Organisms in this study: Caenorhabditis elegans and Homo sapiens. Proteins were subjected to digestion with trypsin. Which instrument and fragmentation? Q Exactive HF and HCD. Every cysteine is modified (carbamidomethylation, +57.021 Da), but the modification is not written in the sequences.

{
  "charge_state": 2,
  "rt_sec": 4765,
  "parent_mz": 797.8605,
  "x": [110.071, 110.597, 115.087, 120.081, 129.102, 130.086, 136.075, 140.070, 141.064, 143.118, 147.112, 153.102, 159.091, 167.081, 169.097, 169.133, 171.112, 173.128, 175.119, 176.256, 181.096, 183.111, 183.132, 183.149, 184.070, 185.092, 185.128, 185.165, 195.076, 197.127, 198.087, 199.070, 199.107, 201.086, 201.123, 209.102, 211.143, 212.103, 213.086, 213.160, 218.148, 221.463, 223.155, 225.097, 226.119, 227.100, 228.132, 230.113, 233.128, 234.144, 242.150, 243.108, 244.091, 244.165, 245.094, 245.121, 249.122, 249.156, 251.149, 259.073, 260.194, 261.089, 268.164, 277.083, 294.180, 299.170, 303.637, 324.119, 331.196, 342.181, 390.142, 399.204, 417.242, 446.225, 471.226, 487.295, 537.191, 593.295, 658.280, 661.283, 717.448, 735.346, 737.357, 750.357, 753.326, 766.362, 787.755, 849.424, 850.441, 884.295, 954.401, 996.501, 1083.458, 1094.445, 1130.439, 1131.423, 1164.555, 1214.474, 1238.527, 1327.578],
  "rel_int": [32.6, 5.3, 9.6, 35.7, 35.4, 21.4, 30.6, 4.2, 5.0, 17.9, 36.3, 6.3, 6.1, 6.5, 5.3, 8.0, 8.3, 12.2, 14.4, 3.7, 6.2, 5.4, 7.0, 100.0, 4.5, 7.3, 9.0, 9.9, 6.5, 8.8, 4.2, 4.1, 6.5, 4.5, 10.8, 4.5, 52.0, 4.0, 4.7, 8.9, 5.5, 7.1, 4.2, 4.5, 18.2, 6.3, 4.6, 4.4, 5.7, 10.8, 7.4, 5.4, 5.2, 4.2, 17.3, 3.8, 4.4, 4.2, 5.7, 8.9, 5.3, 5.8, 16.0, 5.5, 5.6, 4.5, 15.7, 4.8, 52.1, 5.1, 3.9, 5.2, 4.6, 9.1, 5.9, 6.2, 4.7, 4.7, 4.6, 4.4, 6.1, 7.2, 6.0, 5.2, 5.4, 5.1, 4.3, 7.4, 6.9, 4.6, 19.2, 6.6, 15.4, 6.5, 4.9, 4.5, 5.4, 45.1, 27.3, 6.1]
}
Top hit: GLPIMESNCFDPSK
Probability: 99%
PTMs: only the fixed ones
Calculated mass: 1593.7167 Da
Share of listed intensity explained: 32%
Bond coverage: 11 of 13
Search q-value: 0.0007
Order taken from the database: G1-L2, S7-N8
Peak annotations: imm F (120.081), y1-H2O (129.102), y1-NH3 (130.086), a2 (143.118), y1 (147.112), b2-H2O (153.102), b2 (171.112), y2 (234.144), b3 (268.164), y3 (331.196), y4 (446.225), internal-PIME (471.226), y5 (593.295), y6 (753.326), y8 (954.401), y9 (1083.458), y10 (1214.474), y11 (1327.578)